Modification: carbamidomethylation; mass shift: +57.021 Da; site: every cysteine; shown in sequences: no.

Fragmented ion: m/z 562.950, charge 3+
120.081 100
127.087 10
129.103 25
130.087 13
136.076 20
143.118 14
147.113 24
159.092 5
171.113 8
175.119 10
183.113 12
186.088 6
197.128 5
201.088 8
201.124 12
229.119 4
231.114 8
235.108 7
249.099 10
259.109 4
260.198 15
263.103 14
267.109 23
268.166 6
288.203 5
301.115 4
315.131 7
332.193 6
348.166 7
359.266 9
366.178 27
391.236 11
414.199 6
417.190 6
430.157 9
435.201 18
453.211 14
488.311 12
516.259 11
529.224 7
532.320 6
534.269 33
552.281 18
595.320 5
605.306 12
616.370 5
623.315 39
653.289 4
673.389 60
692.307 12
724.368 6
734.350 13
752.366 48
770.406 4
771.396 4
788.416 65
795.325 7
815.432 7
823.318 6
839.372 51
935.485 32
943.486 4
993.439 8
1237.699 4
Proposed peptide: EHVSVAEFDGQEVLK
Est. probability: 0.99
Alternatives: none close
Chemical formula: C74H115N19O26 | Matched intensity: 76% | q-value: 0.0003 | Precursor neutral mass: 1685.828 Da | Order not fixed by the main ion series: E1-H2
Peak annotations: 147.113 -> y1, 260.198 -> y2, 359.266 -> y3, 488.311 -> y4, 616.370 -> y5, 673.389 -> y6, 788.416 -> y7, 935.485 -> y8, 267.109 -> b2, 366.178 -> b3, 453.211 -> b4, 552.281 -> b5, 623.315 -> b6, 752.366 -> b7, 129.103 -> y1-H2O, 130.087 -> y1-NH3, 770.406 -> y7-H2O, 771.396 -> y7-NH3, 249.099 -> b2-H2O, 348.166 -> b3-H2O, 435.201 -> b4-H2O, 534.269 -> b5-H2O, 605.306 -> b6-H2O, 734.350 -> b7-H2O, 595.320 -> a6, 724.368 -> a7, 143.118 -> internal VA-CO, 171.113 -> internal VA, 186.088 -> internal GQ, 201.088 -> internal AE, 201.124 -> internal EV-CO, 229.119 -> internal EV, 235.108 -> internal FD-CO, 263.103 -> internal FD, 301.115 -> internal DGQ, 315.131 -> internal GQE, 414.199 -> internal GQEV, 430.157 -> internal DGQE, 120.081 -> immonium F

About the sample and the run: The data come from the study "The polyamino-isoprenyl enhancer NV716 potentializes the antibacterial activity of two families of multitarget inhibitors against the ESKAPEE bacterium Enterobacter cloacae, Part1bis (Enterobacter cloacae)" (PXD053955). Sample organism: Enterobacter cloacae. Conditions of this sample: strain: ATCC 23355; material: cell lysate; extract: streptavidin enrichment of click-labelled proteins. Protease used: trypsin. The mass spectrometer was Q Exactive Plus. Note that fragments of known charge are reported as if singly charged.